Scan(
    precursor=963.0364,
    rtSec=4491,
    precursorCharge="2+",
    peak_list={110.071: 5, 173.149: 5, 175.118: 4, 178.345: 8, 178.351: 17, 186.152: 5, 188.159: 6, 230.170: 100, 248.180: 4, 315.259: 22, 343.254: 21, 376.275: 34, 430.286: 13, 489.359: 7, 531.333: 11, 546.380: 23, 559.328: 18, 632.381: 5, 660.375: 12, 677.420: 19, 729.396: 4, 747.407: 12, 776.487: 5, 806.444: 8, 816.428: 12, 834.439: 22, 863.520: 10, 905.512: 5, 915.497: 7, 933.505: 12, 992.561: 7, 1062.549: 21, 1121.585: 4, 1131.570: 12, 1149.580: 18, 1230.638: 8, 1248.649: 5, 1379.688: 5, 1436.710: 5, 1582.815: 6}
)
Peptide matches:
1. (tmt)-ISETSSVESVMGIK(tmt)	secure, 99%
Molecular formula: C77[13C]8H147N17[15N]2O28S
Precursor mass error: -0.5 ppm
Explained intensity: 90%
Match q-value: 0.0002
Observed mass: 1924.058 Da
Fragment annotation:
y1 +K(tmt)	376.28
y2 +I	489.36
y3 +G	546.38
y4 +M	677.42
y5 +V	776.49
y6 +S	863.52
y7 +E	992.56
y13	1582.82
b1 +(tmt)-I	343.25
b2 +S	430.29
b3 +E	559.33
b4 +T	660.38
b5 +S	747.41
b6 +S	834.44
b7 +V	933.51
b8 +E	1062.55
b9 +S	1149.58
b10 +V	1248.65
b11 +M	1379.69
b12 +G	1436.71
b5-H2O	729.40
b6-H2O	816.43
b7-H2O	915.50
b9-H2O	1131.57
b10-H2O	1230.64
a1	315.26
a3	531.33
a4	632.38
a6	806.44
a7	905.51
a9	1121.59
cleaved tag	230.17

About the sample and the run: Species in the dataset: Homo sapiens and Mus musculus. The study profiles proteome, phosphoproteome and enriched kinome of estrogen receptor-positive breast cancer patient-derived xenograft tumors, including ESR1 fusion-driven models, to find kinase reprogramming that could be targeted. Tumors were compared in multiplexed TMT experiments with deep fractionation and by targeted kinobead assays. The sample: material: patient-derived xenograft tumor; clinical group: ER-positive breast cancer; fraction: 04. Proteins were digested with trypsin. Recorded with HCD fragmentation (instrument: LTQ Orbitrap).